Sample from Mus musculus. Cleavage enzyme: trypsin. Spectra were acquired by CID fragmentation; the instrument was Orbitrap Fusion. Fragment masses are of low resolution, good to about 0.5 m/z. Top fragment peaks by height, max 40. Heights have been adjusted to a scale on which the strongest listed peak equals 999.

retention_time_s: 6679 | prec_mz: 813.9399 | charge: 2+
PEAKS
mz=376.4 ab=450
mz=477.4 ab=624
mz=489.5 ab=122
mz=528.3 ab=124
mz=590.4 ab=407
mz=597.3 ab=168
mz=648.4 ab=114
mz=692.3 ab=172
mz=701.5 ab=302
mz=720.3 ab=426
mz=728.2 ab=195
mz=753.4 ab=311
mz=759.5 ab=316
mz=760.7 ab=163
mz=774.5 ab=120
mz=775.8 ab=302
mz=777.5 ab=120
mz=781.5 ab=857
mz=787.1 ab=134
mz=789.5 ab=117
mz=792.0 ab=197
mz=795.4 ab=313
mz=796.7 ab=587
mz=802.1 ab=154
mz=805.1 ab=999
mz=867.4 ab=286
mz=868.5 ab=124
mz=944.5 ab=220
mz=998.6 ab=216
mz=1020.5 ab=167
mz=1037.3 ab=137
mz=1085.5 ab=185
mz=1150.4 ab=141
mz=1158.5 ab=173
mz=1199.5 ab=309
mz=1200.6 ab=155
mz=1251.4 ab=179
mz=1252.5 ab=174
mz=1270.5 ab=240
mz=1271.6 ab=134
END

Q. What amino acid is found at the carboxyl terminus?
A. Lysine, K.

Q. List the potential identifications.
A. TAAIANSMNYLTK(+229.16)
Posterior probability: 0.99

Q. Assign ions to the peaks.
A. 376.4: y1 | 477.4: y2 | 590.4: y3 | 692.3: y10++ | 728.2: y11++ | 753.4: y4 | 805.1: prec-H2O++ | 867.4: y5 | 868.5: y5 iso1 | 998.6: y6 | 1020.5: b10-NH3 | 1037.3: b10 | 1085.5: y7 | 1150.4: b11 | 1199.5: y8 | 1200.6: y8 iso1 | 1251.4: b12 | 1252.5: b12 iso1 | 1270.5: y9 | 1271.6: y9 iso1

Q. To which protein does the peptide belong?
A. UDP-glucose:glycoprotein glucosyltransferase 1 (Uggt1, Q6P5E4), residues 732 to 744.